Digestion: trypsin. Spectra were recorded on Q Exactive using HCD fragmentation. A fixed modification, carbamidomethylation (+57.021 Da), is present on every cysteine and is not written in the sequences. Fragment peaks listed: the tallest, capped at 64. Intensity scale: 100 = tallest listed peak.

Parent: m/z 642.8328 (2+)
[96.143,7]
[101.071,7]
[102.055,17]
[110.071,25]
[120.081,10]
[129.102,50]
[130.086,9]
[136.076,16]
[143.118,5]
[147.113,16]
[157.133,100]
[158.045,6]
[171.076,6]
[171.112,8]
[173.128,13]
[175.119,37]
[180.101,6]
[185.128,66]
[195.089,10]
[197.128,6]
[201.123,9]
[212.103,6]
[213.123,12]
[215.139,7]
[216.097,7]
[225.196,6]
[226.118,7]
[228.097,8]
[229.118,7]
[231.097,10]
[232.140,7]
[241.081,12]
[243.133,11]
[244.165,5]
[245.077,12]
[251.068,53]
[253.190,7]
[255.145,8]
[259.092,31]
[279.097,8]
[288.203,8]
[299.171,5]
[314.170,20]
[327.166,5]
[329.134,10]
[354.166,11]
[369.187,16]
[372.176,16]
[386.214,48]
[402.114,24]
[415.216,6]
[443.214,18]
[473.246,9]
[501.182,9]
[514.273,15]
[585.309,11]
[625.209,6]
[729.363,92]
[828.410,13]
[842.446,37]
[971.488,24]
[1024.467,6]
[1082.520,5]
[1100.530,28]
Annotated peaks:
- 175.119: y1
- 386.214: y3
- 514.273: y4
- 585.309: y5
- 729.363: y7
- 842.446: y8
- 971.488: y9
- 1100.530: y10
- 185.128: b2
- 314.170: b3
- 443.214: b4
- 369.187: y3-NH3
- 1082.520: y10-H2O
- 157.133: a2
- 415.216: a4
- 173.128: internal LS-CO
- 201.123: internal LS
- 212.103: internal PN
- 215.139: internal IE-CO
- 216.097: internal SGA
- 226.118: internal QP
- 231.097: internal EE-CO
- 241.081: internal EE-H2O
- 243.133: internal IE
- 259.092: internal EE
- 354.166: internal IEE-H2O
- 372.176: internal IEE
- 101.071: imm. Q
- 102.055: imm. E
Possible sequences:
1. AIEELSGAQPNR 99%
Molecular formula: C53H89N17O20
Theoretical neutral mass: 1283.6470 Da
Share of listed intensity explained: 63%
Backbone bonds with an ion: 8 of 11
Cleavage: one end was not made by the enzyme
Order not fixed by the main ion series: A1-I2, S6-G7, P10-N11